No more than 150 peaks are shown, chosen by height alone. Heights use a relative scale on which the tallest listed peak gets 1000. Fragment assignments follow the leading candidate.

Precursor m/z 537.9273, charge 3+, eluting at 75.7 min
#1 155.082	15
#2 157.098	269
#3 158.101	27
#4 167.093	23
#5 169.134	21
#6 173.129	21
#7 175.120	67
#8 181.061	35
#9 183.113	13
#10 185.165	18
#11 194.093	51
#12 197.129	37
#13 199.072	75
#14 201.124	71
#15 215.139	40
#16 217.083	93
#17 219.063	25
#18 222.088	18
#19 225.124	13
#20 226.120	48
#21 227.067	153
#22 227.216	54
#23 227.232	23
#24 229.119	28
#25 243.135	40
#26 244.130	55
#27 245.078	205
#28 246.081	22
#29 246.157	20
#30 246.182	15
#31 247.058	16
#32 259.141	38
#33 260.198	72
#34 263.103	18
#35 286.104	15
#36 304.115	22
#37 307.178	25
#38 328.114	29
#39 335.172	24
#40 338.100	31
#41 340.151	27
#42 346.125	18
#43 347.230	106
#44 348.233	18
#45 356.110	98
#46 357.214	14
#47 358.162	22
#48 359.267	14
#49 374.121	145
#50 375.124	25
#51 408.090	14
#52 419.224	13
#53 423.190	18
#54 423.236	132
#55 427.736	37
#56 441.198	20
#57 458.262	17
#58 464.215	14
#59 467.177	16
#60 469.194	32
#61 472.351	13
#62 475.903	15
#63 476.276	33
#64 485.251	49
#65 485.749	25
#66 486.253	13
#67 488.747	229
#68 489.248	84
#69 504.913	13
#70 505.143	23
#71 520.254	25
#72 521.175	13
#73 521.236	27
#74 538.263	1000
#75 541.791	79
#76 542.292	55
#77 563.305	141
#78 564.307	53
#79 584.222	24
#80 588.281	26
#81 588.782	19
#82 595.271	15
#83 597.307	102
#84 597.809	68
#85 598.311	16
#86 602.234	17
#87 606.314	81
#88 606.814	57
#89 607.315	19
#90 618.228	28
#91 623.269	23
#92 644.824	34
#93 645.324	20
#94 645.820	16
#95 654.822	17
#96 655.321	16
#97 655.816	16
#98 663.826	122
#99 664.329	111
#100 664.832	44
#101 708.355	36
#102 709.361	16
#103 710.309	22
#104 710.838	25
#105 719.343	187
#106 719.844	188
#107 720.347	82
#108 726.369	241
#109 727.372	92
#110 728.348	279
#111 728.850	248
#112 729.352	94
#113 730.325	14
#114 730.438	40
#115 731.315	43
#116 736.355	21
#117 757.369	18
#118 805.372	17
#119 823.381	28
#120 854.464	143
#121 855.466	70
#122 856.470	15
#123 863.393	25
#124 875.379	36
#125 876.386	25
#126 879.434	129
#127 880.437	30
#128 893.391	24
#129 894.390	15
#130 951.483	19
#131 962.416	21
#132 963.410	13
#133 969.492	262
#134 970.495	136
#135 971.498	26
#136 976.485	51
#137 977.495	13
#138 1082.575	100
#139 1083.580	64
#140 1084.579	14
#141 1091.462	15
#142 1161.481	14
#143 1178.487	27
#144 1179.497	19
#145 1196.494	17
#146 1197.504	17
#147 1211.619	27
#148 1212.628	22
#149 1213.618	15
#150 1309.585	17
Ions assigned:
| m/z | ion |
|---|---|
| 260.20 | y2 +LK |
| 347.23 | y3 +S |
| 476.28 | y4 +E |
| 563.31 | y5 +S |
| 726.37 | y6 +Y |
| 854.46 | y7 +K |
| 427.74 | y7++ |
| 969.49 | y8 +D |
| 485.25 | y8++ |
| 1082.58 | y9 +L |
| 541.79 | y9++ |
| 1211.62 | y10 +E |
| 606.31 | y10++ |
| 663.83 | y11++ +D |
| 728.35 | y12++ +E |
| 157.10 | b2 +GV |
| 458.26 | y4-H2O |
| 708.36 | y6-H2O |
| 419.22 | y7-NH3++ |
| 951.48 | y8-H2O |
| 597.31 | y10-H2O++ |
| 654.82 | y11-H2O++ |
| 719.34 | y12-H2O++ |
| 173.13 | int. SL-CO |
| 183.11 | int. SL-H2O |
| 199.07 | int. SE-H2O |
| 201.12 | int. SL |
| 215.14 | int. EL-CO |
| 217.08 | int. SE |
| 225.12 | int. EL-H2O |
| 227.07 | int. ED-H2O |
| 229.12 | int. VE |
| 243.14 | int. EL |
| 244.13 | int. DK |
| 245.08 | int. ED |
| 286.10 | int. SES-H2O |
| 304.12 | int. SES |
| 340.15 | int. DEL-H2O |
| 356.11 | int. EDE-H2O |
| 357.21 | int. LDK |
| 358.16 | int. DEL |
| 374.12 | int. EDE |
| 467.18 | int. YSES |
| 158.10 | b2 M+1 |
| 246.08 | int. ED M+1 |
| 348.23 | y3 M+1 |
| 375.12 | int. EDE M+1 |
| 485.75 | y8++ M+1 |
| 486.25 | y8++ M+2 |
| 542.29 | y9++ M+1 |
| 564.31 | y5 M+1 |
| 597.81 | y10-H2O++ M+1 |
| 598.31 | y10-H2O++ M+2 |
| 606.81 | y10++ M+1 |
| 607.32 | y10++ M+2 |
| 655.32 | y11-H2O++ M+1 |
| 664.33 | y11++ M+1 |
| 664.83 | y11++ M+2 |
| 709.36 | y6-H2O M+1 |
| 719.84 | y12-H2O++ M+1 |
| 720.35 | y12-H2O++ M+2 |
| 727.37 | y6 M+1 |
| 728.85 | y12++ M+1 |
| 729.35 | y12++ M+2 |
| 855.47 | y7 M+1 |
| 856.47 | y7 M+2 |
| 970.50 | y8 M+1 |
| 971.50 | y8 M+2 |
| 1083.58 | y9 M+1 |
| 1084.58 | y9 M+2 |
| 1212.63 | y10 M+1 |
Leading candidate: GVEDELDKYSESLK (90%)
Modifications: none | Chemical formula: C69H110N16O28 | Mass error: -4.6 ppm | Matched intensity: 61% | Bonds covered: 11 of 13 | From protein: Tropomyosin 2 (beta) (tpm2, A0A0R4IM99) | Protein positions: 52-65 | Taxon: Danio rerio | Measured neutral mass: 1610.760 Da | Stretches of unproven order: G1-V2, L13-K14

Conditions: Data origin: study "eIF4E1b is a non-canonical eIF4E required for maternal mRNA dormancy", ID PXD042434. The sample analysed here came from Danio rerio. Digestion of the proteins employed trypsin. Note that fragmentation was by HCD.